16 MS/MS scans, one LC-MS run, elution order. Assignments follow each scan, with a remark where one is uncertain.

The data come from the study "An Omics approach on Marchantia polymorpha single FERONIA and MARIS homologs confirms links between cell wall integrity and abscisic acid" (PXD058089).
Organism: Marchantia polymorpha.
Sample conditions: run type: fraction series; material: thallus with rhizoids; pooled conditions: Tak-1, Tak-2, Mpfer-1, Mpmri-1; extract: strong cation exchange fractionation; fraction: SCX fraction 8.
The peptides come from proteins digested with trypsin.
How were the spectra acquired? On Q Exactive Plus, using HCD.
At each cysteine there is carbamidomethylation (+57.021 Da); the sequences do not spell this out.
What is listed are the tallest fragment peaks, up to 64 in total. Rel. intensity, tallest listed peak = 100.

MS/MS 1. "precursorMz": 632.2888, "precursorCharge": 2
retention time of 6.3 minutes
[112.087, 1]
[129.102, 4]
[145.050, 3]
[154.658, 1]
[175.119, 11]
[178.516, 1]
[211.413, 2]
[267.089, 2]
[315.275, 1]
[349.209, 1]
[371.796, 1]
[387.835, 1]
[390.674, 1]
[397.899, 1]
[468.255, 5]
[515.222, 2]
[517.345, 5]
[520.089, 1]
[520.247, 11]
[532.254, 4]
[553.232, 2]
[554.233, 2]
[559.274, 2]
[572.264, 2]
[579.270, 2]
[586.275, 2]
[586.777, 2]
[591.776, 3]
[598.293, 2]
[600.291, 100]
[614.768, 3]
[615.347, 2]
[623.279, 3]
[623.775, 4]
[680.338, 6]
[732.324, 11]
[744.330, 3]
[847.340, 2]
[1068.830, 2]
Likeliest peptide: IM[+15.9949]RDPDSGNSR
How sure: toss-up, 60%
Identified fragments: 112.087 is imm(R-NH3), 175.119 is y1+, 468.255 is b4-CH4SO+, 515.222 is b4-NH3+, 520.247 is y5+, 532.254 is b4+, 600.291 is p-CH4SO++, 623.279 is p-H2O++, 623.775 is p-NH3++, 680.338 is b6-CH4SO+, 732.324 is y7+, 744.330 is b6+

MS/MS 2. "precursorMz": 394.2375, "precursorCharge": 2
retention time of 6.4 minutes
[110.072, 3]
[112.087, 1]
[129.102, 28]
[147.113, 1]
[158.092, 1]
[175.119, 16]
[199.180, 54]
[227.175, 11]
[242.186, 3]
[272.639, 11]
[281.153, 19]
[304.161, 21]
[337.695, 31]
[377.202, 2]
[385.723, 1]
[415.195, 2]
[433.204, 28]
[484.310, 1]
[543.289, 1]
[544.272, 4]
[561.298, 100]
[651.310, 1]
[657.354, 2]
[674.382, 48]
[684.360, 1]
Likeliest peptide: LLSAVER
How sure: likely, 65%
Identified fragments: 112.087 is imm(R-NH3), 158.092 is y1-NH3+, 175.119 is y1+, 199.180 is a2+, 227.175 is b2+, 272.639 is y5-NH3++, 281.153 is y5++, 304.161 is y2+, 337.695 is y6++, 385.723 is p-NH3++, 484.310 is b5+, 543.289 is y5-H2O+, 544.272 is y5-NH3+, 561.298 is y5+, 657.354 is y6-NH3+, 674.382 is y6+

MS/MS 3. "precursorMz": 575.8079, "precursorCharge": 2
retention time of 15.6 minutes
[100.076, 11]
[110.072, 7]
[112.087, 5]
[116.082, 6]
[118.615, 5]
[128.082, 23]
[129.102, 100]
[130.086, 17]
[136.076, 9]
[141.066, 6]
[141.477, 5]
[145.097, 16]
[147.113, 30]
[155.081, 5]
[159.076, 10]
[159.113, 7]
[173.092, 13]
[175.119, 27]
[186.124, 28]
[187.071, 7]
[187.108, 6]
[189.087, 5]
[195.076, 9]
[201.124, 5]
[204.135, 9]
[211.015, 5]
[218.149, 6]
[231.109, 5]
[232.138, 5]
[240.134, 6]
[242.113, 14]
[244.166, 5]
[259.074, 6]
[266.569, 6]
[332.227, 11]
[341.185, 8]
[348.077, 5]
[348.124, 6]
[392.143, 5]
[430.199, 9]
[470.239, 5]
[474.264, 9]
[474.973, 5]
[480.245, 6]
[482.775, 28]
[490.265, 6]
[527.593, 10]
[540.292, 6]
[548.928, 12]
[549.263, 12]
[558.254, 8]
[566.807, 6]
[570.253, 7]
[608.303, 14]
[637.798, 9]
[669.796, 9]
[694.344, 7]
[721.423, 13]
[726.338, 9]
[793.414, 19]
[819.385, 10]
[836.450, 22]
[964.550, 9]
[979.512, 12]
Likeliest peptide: not identified

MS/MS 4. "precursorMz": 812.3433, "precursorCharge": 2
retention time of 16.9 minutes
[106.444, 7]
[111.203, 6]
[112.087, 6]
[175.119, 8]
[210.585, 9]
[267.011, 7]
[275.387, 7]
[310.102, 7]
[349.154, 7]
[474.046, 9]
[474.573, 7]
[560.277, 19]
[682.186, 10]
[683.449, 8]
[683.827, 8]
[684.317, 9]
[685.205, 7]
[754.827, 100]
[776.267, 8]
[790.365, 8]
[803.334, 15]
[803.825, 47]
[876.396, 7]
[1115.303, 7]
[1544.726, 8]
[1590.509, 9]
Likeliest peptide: no confident match

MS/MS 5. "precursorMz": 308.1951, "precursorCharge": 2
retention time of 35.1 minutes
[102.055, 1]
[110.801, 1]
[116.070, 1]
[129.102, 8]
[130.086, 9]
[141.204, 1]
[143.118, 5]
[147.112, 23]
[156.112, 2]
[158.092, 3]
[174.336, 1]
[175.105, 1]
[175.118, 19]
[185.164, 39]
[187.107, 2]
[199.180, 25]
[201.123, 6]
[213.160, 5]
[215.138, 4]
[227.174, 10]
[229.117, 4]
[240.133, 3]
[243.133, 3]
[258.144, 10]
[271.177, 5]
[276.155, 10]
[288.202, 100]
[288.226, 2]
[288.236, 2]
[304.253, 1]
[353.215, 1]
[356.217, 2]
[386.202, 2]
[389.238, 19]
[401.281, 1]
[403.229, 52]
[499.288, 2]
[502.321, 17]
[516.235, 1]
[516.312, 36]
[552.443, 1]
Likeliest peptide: VIGAAGK
How sure: toss-up, 40%
Identified fragments: 129.102 is y1-H2O+, 130.086 is y1-NH3+, 147.112 is y1+, 185.164 is a2+, 187.107 is y2-NH3+, 213.160 is b2+, 258.144 is y3-NH3+, 386.202 is y5-NH3+, 403.229 is y5+, 499.288 is y6-NH3+, 516.312 is y6+

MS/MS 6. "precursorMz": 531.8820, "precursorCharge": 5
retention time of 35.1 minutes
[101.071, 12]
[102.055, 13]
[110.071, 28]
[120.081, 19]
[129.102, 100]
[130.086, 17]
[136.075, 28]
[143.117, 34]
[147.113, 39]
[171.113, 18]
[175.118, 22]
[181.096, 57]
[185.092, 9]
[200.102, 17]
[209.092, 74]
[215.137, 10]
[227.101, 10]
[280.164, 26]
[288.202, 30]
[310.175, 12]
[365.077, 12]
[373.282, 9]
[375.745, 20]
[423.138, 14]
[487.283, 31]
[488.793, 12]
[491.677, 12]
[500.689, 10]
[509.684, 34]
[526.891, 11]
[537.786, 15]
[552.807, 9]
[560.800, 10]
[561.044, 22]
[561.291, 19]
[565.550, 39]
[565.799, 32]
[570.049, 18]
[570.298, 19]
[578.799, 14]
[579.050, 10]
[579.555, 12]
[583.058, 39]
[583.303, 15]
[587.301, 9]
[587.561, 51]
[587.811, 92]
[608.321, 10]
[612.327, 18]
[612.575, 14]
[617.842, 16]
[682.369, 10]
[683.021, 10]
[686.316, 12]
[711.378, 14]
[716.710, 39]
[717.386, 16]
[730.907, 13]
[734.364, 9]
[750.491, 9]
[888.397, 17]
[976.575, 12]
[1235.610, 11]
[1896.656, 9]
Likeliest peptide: no reliable match

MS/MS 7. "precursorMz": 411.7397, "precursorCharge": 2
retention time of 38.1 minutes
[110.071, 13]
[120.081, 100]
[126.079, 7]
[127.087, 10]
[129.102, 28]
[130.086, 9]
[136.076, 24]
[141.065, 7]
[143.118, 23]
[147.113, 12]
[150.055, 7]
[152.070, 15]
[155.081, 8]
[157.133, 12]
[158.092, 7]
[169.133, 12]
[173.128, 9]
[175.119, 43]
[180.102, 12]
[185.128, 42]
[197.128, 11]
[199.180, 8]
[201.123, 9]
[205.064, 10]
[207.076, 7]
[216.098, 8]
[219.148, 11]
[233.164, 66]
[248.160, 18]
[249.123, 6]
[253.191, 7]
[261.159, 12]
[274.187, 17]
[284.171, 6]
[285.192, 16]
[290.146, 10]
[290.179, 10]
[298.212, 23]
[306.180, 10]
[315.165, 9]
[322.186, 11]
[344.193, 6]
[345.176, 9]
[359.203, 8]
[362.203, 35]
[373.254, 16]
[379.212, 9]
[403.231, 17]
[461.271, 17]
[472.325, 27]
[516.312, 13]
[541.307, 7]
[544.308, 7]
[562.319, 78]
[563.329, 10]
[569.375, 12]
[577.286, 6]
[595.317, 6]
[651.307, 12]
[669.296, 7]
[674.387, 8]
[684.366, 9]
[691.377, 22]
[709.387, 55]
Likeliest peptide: IFTVNTK
How sure: very likely, 90%
PTMs: none; Elemental formula: C38H63N9O11; Theoretical neutral mass: 821.4647 Da
Identified fragments: 120.081 is imm(F), 129.102 is y1-H2O+, 130.086 is y1-NH3+, 147.113 is y1+, 173.128 is int. TV-CO, 201.123 is int. TV, 216.098 is int. NT, 233.164 is a2+, 248.160 is y2+, 249.123 is int. FT, 261.159 is b2+, 315.165 is int. TVN, 344.193 is b3-H2O+, 345.176 is y3-NH3+, 362.203 is b3+, 461.271 is b4+, 544.308 is y5-H2O+, 562.319 is y5+, 691.377 is y6-H2O+, 709.387 is y6+

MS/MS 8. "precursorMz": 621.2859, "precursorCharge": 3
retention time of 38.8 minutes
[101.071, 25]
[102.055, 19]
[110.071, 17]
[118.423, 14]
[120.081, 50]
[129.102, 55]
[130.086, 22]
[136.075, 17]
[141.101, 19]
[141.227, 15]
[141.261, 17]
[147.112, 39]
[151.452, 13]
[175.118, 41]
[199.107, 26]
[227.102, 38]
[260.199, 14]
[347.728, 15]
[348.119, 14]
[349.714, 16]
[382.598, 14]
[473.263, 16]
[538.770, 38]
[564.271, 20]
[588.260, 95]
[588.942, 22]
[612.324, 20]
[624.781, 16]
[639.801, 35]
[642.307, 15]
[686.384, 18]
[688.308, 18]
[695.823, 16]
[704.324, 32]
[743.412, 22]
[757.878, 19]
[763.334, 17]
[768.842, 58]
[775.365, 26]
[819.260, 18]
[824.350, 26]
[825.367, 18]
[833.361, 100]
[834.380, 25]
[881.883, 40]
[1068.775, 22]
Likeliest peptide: VPEEESDNYFHSRPR
How sure: near certain, 98%
PTMs: none; Elemental formula: C80H116N24O28; Theoretical neutral mass: 1860.8391 Da
Identified fragments: 102.055 is imm(E), 110.071 is imm(H), 120.081 is imm(F), 136.075 is imm(Y), 175.118 is y1+, 538.770 is y8++, 588.260 is y14+++, 639.801 is y10++, 704.324 is y11++, 768.842 is y12++, 824.350 is y13-H2O++, 833.361 is y13++, 881.883 is y14++

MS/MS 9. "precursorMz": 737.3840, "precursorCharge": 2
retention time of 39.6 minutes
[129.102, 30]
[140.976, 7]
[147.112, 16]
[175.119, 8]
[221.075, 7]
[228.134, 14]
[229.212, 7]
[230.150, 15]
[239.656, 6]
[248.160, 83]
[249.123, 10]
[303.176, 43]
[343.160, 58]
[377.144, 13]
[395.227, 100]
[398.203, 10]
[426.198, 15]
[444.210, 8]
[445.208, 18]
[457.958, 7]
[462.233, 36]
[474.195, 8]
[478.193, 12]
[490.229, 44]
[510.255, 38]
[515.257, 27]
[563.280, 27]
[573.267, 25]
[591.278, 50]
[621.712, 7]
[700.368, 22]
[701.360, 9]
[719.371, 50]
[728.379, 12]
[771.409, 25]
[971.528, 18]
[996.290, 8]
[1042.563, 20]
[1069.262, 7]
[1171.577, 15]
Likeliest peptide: SSGSLASLAGKPDQR
How sure: likely, 80%
Identified fragments: 175.119 is y1+, 303.176 is y2+, 398.203 is int. GKPD, 515.257 is y4+, 700.368 is y6+, 728.379 is p-H2O++, 771.409 is y7+, 971.528 is y9+, 1042.563 is y10+, 1171.577 is b13+

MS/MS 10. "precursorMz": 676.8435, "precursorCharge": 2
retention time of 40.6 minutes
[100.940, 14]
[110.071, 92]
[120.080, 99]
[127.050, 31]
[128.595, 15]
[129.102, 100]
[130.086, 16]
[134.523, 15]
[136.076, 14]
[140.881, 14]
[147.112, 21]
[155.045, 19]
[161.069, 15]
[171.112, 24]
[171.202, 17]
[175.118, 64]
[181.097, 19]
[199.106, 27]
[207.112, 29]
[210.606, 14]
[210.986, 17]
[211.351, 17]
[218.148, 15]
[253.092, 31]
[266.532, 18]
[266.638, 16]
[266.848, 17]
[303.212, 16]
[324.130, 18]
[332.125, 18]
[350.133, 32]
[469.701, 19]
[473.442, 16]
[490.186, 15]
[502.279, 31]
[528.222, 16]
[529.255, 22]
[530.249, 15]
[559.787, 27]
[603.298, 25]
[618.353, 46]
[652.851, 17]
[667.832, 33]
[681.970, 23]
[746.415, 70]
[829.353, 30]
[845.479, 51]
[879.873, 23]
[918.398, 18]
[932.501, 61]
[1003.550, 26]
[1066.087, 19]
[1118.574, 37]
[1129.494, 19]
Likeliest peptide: unassigned

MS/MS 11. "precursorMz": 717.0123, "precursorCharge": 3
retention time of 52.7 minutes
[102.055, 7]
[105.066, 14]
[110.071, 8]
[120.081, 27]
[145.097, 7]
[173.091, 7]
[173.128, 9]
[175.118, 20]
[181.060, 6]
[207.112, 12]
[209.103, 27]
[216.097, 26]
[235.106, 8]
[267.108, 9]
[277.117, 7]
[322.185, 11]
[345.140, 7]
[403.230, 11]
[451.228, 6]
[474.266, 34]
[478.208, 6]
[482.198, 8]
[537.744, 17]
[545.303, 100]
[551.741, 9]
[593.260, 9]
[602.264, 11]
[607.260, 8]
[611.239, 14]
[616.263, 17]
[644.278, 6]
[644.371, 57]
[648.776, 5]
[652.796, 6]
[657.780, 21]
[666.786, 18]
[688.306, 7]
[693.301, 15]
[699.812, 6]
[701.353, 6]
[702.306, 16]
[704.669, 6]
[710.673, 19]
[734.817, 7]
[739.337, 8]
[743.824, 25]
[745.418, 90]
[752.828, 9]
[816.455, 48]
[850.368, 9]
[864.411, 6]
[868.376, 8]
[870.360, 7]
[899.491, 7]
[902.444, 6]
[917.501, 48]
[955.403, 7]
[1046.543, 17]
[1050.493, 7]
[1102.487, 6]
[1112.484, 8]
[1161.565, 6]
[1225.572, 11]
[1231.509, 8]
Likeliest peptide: unidentified

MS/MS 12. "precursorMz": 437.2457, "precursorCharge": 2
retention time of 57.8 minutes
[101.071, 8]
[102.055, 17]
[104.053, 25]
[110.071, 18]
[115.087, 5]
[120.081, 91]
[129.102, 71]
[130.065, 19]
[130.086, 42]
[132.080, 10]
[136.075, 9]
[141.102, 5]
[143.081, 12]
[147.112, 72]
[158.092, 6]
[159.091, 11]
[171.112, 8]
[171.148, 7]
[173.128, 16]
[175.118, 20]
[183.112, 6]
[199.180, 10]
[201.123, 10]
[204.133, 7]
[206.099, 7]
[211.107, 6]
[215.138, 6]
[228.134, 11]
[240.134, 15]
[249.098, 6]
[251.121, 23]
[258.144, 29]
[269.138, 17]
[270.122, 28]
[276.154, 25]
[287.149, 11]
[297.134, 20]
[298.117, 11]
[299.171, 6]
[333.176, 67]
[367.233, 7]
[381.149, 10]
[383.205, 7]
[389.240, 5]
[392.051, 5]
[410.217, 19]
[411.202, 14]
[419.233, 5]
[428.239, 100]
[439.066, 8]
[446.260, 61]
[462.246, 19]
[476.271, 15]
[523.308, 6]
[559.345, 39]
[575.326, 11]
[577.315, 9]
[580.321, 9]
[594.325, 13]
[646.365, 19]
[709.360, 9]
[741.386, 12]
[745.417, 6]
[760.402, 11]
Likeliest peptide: QWILGEK
How sure: near certain, 99%
PTMs: none; Elemental formula: C41H64N10O11; Theoretical neutral mass: 872.4756 Da; Source protein: Calcineurin-like phosphoesterase domain-containing protein (AXG93_4022s1080, A0A176W1L5)
Identified fragments: 101.071 is a1+, 102.055 is imm(E), 129.102 is y1-H2O+, 130.086 is y1-NH3+, 147.112 is y1+, 159.091 is imm(W), 171.112 is int. LG, 258.144 is y2-H2O+, 276.154 is y2+, 287.149 is a2+, 297.134 is b2-H2O+, 298.117 is b2-NH3+, 333.176 is y3+, 410.217 is b3-H2O+, 411.202 is b3-NH3+, 428.239 is p-H2O++, 446.260 is y4+, 559.345 is y5+, 580.321 is b5-H2O+, 709.360 is b6-H2O+, 745.417 is y6+

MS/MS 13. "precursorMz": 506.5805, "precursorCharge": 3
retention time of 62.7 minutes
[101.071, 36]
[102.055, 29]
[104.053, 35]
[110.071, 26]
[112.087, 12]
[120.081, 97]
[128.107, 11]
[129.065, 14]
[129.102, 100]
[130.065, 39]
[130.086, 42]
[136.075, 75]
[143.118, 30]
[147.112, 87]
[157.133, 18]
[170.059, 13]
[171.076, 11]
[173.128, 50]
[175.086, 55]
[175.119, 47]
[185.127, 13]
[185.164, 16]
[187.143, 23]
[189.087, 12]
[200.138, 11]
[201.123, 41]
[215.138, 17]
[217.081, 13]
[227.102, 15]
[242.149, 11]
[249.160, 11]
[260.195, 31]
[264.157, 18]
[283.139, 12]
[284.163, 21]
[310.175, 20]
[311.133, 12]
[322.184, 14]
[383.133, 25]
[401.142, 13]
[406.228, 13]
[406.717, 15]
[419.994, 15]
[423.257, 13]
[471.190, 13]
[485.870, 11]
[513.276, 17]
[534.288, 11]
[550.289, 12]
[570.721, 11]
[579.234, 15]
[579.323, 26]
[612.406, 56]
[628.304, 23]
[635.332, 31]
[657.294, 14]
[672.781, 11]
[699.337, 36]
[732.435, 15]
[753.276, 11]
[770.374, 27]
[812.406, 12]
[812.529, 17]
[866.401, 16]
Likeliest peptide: unassigned

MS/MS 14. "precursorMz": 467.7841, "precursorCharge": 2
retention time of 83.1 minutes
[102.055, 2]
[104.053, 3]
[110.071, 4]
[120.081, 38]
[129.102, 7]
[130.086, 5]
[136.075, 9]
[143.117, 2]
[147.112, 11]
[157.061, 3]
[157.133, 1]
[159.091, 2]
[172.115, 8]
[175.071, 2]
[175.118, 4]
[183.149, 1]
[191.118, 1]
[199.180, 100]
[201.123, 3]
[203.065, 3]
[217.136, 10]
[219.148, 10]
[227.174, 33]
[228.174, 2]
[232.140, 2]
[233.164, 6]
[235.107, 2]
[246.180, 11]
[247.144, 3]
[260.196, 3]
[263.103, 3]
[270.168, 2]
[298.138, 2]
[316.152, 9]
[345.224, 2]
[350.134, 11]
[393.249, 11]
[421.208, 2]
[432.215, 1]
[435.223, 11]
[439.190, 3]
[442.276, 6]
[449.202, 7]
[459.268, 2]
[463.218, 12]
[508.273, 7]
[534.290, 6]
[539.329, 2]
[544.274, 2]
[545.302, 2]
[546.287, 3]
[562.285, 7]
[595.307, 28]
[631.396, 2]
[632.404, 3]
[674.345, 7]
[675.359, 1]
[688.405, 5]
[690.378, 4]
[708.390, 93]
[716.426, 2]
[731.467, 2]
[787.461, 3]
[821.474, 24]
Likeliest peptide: LLLSDFVK
How sure: near certain, 99%
PTMs: none; Elemental formula: C45H75N9O12; Theoretical neutral mass: 933.5535 Da; Source protein: Uncharacterized protein (AXG93_2415s1040, A0A176VWJ9)
Identified fragments: 120.081 is imm(F), 129.102 is y1-H2O+, 130.086 is y1-NH3+, 147.112 is y1+, 175.071 is int. SD-CO, 199.180 is a2+, 201.123 is int. LS, 203.065 is int. SD, 219.148 is int. FV-CO, 227.174 is b2+, 235.107 is int. DF-CO, 246.180 is y2+, 247.144 is int. FV, 263.103 is int. DF, 298.138 is int. LSD-H2O, 316.152 is int. LSD, 350.134 is int. SDF, 393.249 is y3+, 449.202 is int. SDFV, 459.268 is p-NH3++, 463.218 is int. LSDF, 508.273 is y4+, 595.307 is y5+, 690.378 is y6-H2O+, 708.390 is y6+, 821.474 is y7+

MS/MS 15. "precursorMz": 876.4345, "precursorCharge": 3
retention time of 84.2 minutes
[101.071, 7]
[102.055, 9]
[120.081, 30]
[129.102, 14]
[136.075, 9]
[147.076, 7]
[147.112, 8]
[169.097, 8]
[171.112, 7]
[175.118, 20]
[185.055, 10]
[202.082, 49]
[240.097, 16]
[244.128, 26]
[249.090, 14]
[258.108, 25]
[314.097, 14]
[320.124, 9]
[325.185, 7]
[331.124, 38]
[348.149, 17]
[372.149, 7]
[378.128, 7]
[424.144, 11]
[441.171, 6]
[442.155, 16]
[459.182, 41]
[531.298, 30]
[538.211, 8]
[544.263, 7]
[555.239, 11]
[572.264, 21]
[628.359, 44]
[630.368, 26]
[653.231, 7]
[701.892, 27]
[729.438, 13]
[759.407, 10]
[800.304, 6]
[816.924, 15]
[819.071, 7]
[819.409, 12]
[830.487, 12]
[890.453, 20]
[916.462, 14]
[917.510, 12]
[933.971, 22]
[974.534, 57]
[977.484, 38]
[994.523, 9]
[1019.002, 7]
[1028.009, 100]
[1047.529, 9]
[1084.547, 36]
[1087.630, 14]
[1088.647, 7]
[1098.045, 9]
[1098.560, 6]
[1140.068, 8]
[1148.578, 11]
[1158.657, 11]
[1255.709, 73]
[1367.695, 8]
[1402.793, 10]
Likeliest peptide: none found

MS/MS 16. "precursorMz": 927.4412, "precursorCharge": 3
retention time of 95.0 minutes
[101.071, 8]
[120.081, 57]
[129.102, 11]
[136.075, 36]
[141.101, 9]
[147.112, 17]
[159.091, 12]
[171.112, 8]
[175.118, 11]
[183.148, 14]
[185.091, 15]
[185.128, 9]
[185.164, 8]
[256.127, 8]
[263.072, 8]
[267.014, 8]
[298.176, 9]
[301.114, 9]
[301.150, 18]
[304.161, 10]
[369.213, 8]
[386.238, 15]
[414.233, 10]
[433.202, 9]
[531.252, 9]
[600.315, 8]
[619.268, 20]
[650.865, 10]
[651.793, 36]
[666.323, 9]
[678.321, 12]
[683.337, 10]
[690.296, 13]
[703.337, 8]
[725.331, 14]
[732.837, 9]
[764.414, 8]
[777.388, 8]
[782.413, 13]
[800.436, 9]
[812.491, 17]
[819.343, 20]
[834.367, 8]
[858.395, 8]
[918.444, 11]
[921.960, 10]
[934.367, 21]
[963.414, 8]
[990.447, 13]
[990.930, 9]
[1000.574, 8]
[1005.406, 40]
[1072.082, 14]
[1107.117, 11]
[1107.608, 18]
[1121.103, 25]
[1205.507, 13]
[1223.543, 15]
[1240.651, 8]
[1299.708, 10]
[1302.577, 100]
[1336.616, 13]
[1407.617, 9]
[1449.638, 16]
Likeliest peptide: unassigned